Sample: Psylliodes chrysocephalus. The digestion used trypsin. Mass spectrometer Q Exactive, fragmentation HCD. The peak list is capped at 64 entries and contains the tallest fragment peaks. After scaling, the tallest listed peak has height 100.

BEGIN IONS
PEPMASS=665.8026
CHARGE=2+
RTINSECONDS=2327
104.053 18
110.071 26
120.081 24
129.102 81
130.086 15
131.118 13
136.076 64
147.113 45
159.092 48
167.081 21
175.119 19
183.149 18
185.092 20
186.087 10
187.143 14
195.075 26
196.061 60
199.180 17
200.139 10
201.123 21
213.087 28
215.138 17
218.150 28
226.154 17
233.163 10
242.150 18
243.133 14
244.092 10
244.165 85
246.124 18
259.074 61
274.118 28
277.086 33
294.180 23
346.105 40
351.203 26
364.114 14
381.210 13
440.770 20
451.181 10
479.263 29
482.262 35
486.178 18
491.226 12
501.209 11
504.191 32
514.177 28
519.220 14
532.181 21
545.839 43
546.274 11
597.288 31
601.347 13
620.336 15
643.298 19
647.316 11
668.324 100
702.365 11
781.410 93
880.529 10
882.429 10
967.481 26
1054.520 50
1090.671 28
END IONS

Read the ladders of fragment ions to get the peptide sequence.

The neutral mass calculated from the precursor m/z 665.8026 and charge 2+ is 1329.591 Da.

Starting from water plus a proton (19.018), the y series reads from the C-terminus:
y1 147.113: +128.095 = K
y2 218.150: +71.037 = A
y3 381.210: +163.060 = Y
y4 482.262: +101.052 = T
y5 597.288: +115.026 = D
y6 668.324: +71.036 = A
y7 781.410: +113.086 = L/I
y8 967.481: +186.071 = W
y9 1054.520: +87.039 = S
Final y -> MH+: 276.08 = possibly E + M(+15.99) (order not shown)

b ladder, starting at 1.007 for a proton, read from the N-terminus:
b2 277.086: +276.079 = possibly E + M(+15.99) (order not shown)
b3 364.114: +87.028 = S

From these steps alone: <gap 276.079>SWLADTYAK. Each L may be isoleucine.

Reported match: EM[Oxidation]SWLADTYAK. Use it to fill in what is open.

276.079 Da is EM[Oxidation], whose residues add up to 276.078.
Total: 1329.591 Da calculated, 1329.591 Da from the precursor.

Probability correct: 99%
Fragment matches: 147.113 = y1; 218.150 = y2; 381.210 = y3; 482.262 = y4; 597.288 = y5; 668.324 = y6; 781.410 = y7; 967.481 = y8; 1054.520 = y9; 277.086 = b2; 364.114 = b3; 129.102 = y1-18; 130.086 = y1-17; 200.139 = y2-18; 201.123 = y2-17; 213.087 = b2-64; 259.074 = b2-18; 346.105 = b3-18; 532.181 = b4-18; 246.124 = internal-SW-28; 274.118 = internal-SW; 451.181 = internal-ADTY; 104.053 = immonium M; 136.076 = immonium Y; 159.092 = immonium W